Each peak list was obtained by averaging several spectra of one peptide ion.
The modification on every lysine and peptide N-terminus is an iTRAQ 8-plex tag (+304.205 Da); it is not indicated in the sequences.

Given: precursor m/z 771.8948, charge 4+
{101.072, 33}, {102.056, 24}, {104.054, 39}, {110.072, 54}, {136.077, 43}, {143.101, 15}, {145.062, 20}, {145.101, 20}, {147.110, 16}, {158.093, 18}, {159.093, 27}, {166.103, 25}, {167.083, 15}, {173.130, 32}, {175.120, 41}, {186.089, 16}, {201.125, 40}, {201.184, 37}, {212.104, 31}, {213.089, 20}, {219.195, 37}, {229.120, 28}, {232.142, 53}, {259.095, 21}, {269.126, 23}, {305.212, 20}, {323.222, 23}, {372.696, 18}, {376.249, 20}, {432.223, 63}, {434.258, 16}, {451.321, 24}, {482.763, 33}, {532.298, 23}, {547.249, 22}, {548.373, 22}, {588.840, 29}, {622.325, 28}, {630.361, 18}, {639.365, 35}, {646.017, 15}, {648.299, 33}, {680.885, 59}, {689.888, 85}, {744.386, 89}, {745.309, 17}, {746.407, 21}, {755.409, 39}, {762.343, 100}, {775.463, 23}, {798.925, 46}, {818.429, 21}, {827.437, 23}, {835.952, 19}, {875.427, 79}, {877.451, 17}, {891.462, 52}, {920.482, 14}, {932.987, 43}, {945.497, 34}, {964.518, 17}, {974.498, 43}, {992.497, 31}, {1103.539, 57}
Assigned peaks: {"y1 +R": 175.120, "y2 +G": 232.142, "y4 +AE": 432.223, "y5 +D": 547.249, "y6 +T": 648.299, "y7 +N": 762.343, "y8 +L": 875.427, "y9 +V": 974.498, "y10 +E": 1103.539, "b1 +A": 376.249, "b6": 964.518, "b6^2": 482.763, "b7^2 +V": 532.298, "b8^2 +L": 588.840, "b9^2 +T": 639.365, "b10^2 +T": 689.888, "b11^2 +M": 755.409, "b12^2 +S": 798.925, "b13^2 +G": 827.437, "b14^2 +Q": 891.462, "y1-NH3": 158.093, "y7-NH3": 745.309, "b9-H2O^2": 630.361, "b10-H2O^2": 680.885, "b11-H2O^2": 746.407, "b13-H2O^2": 818.429, "b15-H2O^2": 932.987, "internal SG": 145.062, "internal TV-CO": 173.130, "internal GQ": 186.089, "internal TV": 201.125, "internal VE": 229.120, "immonium Q": 101.072, "immonium E": 102.056, "immonium M": 104.054, "immonium Y": 136.077, "tag ion": 305.212}
Leading candidate: AYRPGDVLTTMSGQTVEVLNTDAEGR - confident, 99%
PTMs: only the fixed ones
Molecular formula: C123[13C]7H214N37[15N]O46S
Explained intensity: 66%
Backbone bonds with an ion: 19 of 25

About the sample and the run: Taxon: Escherichia coli. Fragmentation = HCD.